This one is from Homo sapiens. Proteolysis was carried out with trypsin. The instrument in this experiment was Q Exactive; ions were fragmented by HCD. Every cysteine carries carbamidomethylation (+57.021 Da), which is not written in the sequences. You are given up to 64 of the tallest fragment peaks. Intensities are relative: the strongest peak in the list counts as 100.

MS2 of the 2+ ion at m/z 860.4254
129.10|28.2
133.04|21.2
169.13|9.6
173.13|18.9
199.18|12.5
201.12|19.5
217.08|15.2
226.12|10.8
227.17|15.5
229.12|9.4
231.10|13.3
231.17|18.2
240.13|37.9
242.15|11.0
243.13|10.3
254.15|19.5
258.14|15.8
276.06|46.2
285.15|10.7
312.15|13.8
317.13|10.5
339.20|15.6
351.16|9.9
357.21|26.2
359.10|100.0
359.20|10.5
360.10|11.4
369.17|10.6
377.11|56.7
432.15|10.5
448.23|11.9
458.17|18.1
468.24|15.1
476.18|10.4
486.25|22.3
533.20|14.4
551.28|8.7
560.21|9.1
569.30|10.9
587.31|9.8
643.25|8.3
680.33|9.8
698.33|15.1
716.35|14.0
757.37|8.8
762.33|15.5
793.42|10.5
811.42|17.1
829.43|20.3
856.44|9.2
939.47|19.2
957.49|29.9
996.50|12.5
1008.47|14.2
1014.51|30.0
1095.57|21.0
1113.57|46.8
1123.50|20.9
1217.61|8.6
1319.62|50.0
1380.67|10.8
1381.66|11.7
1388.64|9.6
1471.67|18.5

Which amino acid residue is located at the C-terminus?
Leucine or isoleucine, L/I.

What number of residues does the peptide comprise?
Peptide length = 15 residues.

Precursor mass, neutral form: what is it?
Applying (m/z − 1.00728) × 2 yields 1718.836 Da.

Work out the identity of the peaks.
231.17 -> y2 | 258.14 -> b2 | 357.21 -> b3 | 486.25 -> b4 | 587.31 -> b5 | 716.35 -> b6 | 829.43 -> b7 | 957.49 -> b8 | 1014.51 -> b9 | 1113.57 -> b10 | 1388.64 -> b12 | 240.13 -> b2-H2O | 339.20 -> b3-H2O | 468.24 -> b4-H2O | 569.30 -> b5-H2O | 698.33 -> b6-H2O | 811.42 -> b7-H2O | 939.47 -> b8-H2O | 996.50 -> b9-H2O | 1095.57 -> b10-H2O | 1471.67 -> b13-H2O | 285.15 -> int(QGV) | 317.13 -> int(GVC) | 359.10 -> int(CDT-H2O) | 377.11 -> int(CDT) | 476.18 -> int(VCDT) | 133.04 -> C(cam) immonium

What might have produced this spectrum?
EKVETELQGVCDTVL (high, 99%)

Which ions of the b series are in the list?
b2, b3, b4, b5, b6, b7, b8, b9, b10 and b12.

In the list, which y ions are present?
y2.

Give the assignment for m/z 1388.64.
At m/z 1388.64 the ion is b12, which denotes the first 12 residues (EKVETELQGVCD), charge 1+.